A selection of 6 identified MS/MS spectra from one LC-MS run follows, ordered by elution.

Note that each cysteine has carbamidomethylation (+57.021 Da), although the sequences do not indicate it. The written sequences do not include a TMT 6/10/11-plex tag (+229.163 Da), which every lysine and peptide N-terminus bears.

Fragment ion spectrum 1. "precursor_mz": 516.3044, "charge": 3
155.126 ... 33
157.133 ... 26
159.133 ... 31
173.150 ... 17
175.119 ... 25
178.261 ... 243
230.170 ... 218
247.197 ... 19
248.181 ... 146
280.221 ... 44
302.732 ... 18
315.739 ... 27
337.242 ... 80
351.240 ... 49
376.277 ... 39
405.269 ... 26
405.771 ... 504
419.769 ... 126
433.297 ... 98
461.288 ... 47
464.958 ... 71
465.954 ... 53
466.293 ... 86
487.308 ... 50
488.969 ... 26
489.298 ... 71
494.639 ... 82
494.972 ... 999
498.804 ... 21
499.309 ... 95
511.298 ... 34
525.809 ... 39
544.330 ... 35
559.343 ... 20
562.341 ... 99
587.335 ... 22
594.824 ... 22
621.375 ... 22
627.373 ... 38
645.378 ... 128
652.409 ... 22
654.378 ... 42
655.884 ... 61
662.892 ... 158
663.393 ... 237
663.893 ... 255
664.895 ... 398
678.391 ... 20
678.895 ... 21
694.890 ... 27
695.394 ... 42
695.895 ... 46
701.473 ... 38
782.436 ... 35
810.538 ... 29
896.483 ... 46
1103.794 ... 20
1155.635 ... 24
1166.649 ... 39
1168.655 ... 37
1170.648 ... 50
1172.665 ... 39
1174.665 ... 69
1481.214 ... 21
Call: KNHM[Oxidation]EGK
Probability correct: 0.90
Elemental formula: C58[13C]12H118N15[15N]3O18S | Calculated monoisotopic mass: 1545.8906 Da | Measured neutral mass: 1545.891 Da | Stretches of unproven order: K1-N2
Fragment ions:
* 230.170 = tag ion
* 351.240 = b2++
* 376.277 = y1
* 419.769 = b3++
* 433.297 = y2
* 494.972 = p-CH4SO+++
* 544.330 = y3-H2O
* 562.341 = y3
* 645.378 = y4-CH4SO
* 701.473 = b2
* 782.436 = y5-CH4SO
* 810.538 = a3
* 896.483 = y6-CH4SO

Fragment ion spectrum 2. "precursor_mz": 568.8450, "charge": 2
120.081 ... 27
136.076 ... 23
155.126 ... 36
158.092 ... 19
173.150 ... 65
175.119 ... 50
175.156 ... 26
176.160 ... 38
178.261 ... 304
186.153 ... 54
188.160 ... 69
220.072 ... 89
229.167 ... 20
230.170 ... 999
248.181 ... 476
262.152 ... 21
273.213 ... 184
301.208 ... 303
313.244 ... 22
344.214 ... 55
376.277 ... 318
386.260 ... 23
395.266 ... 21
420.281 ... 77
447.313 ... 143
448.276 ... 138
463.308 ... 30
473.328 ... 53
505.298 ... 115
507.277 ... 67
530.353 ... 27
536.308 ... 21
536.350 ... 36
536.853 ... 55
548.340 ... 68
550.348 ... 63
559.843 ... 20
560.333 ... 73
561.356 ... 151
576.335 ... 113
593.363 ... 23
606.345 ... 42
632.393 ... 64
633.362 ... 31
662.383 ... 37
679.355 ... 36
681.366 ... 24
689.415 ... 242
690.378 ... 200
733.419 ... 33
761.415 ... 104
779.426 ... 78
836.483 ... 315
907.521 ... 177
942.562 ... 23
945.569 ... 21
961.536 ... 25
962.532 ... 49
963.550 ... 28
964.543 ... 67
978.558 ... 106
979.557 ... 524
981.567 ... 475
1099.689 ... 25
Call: AFGANAK
Probability correct: 0.99
Elemental formula: C46[13C]8H87N11[15N]2O13 | Calculated monoisotopic mass: 1135.6755 Da | Measured neutral mass: 1135.675 Da | Stretches of unproven order: none
Fragment ions:
* 120.081 = imm F
* 230.170 = tag ion
* 273.213 = a1
* 301.208 = b1
* 376.277 = y1
* 420.281 = a2
* 447.313 = y2
* 448.276 = b2
* 505.298 = b3
* 548.340 = a4
* 559.843 = p-H2O++
* 560.333 = p-NH3++
* 561.356 = y3
* 576.335 = b4
* 632.393 = y4
* 662.383 = a5
* 689.415 = y5
* 690.378 = b5
* 733.419 = a6
* 761.415 = b6
* 836.483 = y6

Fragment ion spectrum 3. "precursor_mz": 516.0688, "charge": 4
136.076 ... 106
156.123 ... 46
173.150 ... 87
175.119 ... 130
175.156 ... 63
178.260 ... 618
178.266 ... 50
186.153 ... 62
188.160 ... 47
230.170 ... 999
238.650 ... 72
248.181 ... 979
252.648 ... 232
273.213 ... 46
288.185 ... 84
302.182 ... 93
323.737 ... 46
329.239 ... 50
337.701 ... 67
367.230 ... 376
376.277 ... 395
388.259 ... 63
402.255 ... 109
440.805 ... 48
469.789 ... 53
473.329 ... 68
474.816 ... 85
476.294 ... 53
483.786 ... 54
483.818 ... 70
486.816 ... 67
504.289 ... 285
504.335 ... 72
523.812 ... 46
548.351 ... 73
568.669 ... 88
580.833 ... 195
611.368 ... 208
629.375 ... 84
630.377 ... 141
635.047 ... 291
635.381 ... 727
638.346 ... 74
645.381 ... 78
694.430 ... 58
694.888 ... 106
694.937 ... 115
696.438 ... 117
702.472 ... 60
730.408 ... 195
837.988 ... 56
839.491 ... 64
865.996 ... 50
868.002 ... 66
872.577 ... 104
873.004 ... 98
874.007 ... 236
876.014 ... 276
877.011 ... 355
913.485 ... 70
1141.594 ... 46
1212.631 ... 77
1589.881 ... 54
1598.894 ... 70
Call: SKEYFSKQK
Probability correct: 0.90
Elemental formula: C84[13C]16H161N17[15N]4O24 | Calculated monoisotopic mass: 2060.2442 Da | Measured neutral mass: 2060.246 Da | Stretches of unproven order: S1-E3, S6-K7
Fragment ions:
* 136.076 = imm Y
* 230.170 = tag ion
* 376.277 = y1
* 402.255 = b3++
* 474.816 = y4++
* 483.786 = b4++
* 504.335 = y2
* 548.351 = y5++

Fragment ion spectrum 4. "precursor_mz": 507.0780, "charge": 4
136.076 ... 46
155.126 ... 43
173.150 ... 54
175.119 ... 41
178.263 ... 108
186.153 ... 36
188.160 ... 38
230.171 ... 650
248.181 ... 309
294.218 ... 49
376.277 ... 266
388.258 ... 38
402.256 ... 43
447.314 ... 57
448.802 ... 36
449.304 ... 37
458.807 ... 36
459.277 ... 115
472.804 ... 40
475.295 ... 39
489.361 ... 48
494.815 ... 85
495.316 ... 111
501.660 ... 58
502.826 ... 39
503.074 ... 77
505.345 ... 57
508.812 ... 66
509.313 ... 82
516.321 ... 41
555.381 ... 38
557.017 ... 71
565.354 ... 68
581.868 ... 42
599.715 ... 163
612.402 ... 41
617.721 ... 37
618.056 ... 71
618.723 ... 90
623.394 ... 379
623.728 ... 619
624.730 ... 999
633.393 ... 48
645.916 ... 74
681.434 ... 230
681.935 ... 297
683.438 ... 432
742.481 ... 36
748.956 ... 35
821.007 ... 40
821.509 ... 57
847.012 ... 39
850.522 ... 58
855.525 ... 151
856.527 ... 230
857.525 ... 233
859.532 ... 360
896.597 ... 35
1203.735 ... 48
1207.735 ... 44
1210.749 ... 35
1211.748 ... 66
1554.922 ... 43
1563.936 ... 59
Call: SKENVLYKK
Probability correct: 0.90
Elemental formula: C82[13C]16H165N17[15N]4O23 | Calculated monoisotopic mass: 2024.2805 Da | Measured neutral mass: 2024.283 Da | Stretches of unproven order: S1-E3, Y7-K8
Fragment ions:
* 136.076 = imm Y
* 230.171 = tag ion
* 376.277 = y1
* 402.256 = b3++
* 448.802 = y3++
* 449.304 = y3++ isotope
* 459.277 = b4++
* 502.826 = p-NH3++++
* 503.074 = p-NH3++++ isotope
* 505.345 = y4++
* 508.812 = b5++
* 509.313 = b5++ isotope
* 565.354 = b6++
* 896.597 = y3

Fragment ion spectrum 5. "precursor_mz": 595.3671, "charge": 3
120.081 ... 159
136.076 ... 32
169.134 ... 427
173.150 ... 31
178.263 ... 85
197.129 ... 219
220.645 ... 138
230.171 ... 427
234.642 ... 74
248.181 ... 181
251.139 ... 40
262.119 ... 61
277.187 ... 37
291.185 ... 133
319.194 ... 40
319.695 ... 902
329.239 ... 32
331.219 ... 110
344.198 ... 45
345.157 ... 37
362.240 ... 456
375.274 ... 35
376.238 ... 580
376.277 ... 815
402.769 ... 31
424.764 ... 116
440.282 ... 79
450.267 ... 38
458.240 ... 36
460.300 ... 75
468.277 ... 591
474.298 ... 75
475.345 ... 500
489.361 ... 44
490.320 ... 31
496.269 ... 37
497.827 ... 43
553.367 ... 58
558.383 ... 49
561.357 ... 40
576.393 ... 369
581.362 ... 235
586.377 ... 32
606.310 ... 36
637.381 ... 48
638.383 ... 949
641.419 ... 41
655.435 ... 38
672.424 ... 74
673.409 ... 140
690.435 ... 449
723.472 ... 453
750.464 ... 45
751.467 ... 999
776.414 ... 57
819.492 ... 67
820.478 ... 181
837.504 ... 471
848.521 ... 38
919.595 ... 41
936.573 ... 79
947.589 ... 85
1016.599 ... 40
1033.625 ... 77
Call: THLGLPVFNTVK
Probability correct: 0.99
Elemental formula: C78[13C]8H140N18[15N]2O20 | Calculated monoisotopic mass: 1783.0762 Da | Measured neutral mass: 1783.079 Da | Stretches of unproven order: none
Fragment ions:
* 120.081 = imm F
* 169.134 = PV-CO internal
* 197.129 = PV internal
* 230.171 = tag ion
* 234.642 = b2++
* 262.119 = FN internal
* 291.185 = b3++
* 319.695 = b4++
* 331.219 = b1
* 344.198 = PVF internal
* 376.238 = b5++
* 376.277 = y1
* 424.764 = b6++
* 440.282 = a2
* 450.267 = b2-H2O
* 458.240 = PVFN internal
* 468.277 = b2
* 474.298 = b7++
* 475.345 = y2
* 553.367 = a3
* 558.383 = y3-H2O
* 576.393 = y3
* 581.362 = b3
* 638.383 = b4
* 672.424 = y4-H2O
* 673.409 = y4-NH3
* 690.435 = y4
* 723.472 = a5
* 751.467 = b5
* 819.492 = y5-H2O
* 820.478 = y5-NH3
* 837.504 = y5
* 848.521 = b6
* 919.595 = a7
* 936.573 = y6
* 947.589 = b7
* 1016.599 = y7-NH3
* 1033.625 = y7

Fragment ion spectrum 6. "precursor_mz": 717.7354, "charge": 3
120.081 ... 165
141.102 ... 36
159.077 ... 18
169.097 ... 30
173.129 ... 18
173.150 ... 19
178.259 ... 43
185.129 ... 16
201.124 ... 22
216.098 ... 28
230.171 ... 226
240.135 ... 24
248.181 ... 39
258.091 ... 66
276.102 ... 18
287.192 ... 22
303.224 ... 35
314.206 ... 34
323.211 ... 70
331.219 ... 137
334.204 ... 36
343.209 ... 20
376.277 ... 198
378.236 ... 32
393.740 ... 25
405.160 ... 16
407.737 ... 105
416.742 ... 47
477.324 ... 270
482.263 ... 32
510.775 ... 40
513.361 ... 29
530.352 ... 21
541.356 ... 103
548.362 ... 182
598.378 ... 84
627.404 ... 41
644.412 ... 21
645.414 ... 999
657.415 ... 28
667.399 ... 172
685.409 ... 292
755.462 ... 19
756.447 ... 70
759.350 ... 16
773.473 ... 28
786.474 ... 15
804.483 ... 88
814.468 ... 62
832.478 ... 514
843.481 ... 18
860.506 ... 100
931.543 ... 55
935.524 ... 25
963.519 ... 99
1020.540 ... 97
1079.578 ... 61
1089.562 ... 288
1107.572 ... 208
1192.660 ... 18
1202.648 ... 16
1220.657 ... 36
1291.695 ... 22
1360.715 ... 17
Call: TPIGSFMGSLASQPATK
Probability correct: 0.99
Elemental formula: C90[13C]8H161N21[15N]2O28S | Calculated monoisotopic mass: 2150.1811 Da | Measured neutral mass: 2150.184 Da | Stretches of unproven order: P2-I3
Fragment ions:
* 120.081 = imm F
* 141.102 = PA-CO internal
* 159.077 = AS internal
* 169.097 = PA internal
* 173.129 = SL-CO internal
* 185.129 = LA internal
* 201.124 = SL internal
* 216.098 = SQ internal
* 230.171 = tag ion
* 258.091 = MGS-H2O internal
* 276.102 = MGS internal
* 303.224 = a1
* 314.206 = y4-H2O++
* 323.211 = y4++
* 331.219 = b1
* 376.277 = y1
* 378.236 = y5-H2O++
* 477.324 = y2
* 513.361 = a3
* 530.352 = y3-H2O
* 541.356 = b3
* 548.362 = y3
* 598.378 = b4
* 627.404 = y4-H2O
* 645.414 = y4
* 657.415 = a5
* 667.399 = b5-H2O
* 685.409 = b5
* 755.462 = y5-H2O
* 756.447 = y5-NH3
* 773.473 = y5
* 804.483 = a6
* 814.468 = b6-H2O
* 832.478 = b6
* 843.481 = y6-NH3
* 860.506 = y6
* 931.543 = y7
* 935.524 = a7
* 963.519 = b7
* 1020.540 = b8
* 1079.578 = a9
* 1089.562 = b9-H2O
* 1107.572 = b9
* 1192.660 = a10
* 1202.648 = b10-H2O
* 1220.657 = b10
* 1291.695 = b11
* 1360.715 = b12-H2O

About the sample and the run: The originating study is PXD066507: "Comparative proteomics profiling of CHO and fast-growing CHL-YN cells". Sample from Cricetulus griseus. Conditions of this sample: tmt channels: CHO-K1-IgG cells, CHL-YN-IgG cells, lung tissue (triplicates); fraction: 24. Peptides were produced with trypsin as the protease. MS2 spectra: HCD, acquired on Orbitrap Fusion Lumos.